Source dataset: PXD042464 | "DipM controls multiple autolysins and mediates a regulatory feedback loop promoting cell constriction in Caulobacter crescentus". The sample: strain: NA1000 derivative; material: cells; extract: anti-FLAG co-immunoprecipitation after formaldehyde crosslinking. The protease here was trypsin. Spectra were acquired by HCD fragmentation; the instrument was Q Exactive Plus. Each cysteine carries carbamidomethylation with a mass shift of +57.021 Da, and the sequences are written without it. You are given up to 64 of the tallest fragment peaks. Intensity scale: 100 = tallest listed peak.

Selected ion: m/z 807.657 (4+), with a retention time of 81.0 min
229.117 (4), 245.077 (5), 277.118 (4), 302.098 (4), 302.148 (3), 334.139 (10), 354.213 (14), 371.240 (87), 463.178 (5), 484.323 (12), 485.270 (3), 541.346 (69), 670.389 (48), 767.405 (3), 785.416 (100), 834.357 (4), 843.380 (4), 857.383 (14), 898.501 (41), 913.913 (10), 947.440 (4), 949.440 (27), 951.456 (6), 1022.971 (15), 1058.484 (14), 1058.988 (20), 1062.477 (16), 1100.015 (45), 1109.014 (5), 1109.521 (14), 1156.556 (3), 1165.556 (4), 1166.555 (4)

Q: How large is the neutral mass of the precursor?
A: First m/z − 1.00728, then × 4: 3226.599 Da.

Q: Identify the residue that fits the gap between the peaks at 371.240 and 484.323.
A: The residue matching the gap of 113.083 is leucine or isoleucine (L/I), residue mass 113.084.

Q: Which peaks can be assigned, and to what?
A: {"internal ID": 229.117, "internal DE": 245.077, "internal FE": 277.118, "internal DEG": 302.098, "b3": 334.139, "y3-NH3": 354.213, "y3": 371.240, "b4": 463.178, "y4": 484.323, "y5": 541.346, "y6": 670.389, "y7-H2O": 767.405, "y7": 785.416, "b8": 834.357, "b16++": 857.383, "y8": 898.501, "b17++": 913.913, "b9": 947.440, "b18++": 949.440, "b19++": 1022.971, "b20++": 1058.484, "b20++ 13C": 1058.988, "b10": 1062.477, "b21-H2O++": 1100.015, "b21++": 1109.014, "b22-H2O++": 1156.556, "b22++": 1165.556}

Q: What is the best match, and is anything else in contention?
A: DAFEKGEGIDWGAAEHLAFATLLDEGIPVR
Assignment confidence: 99%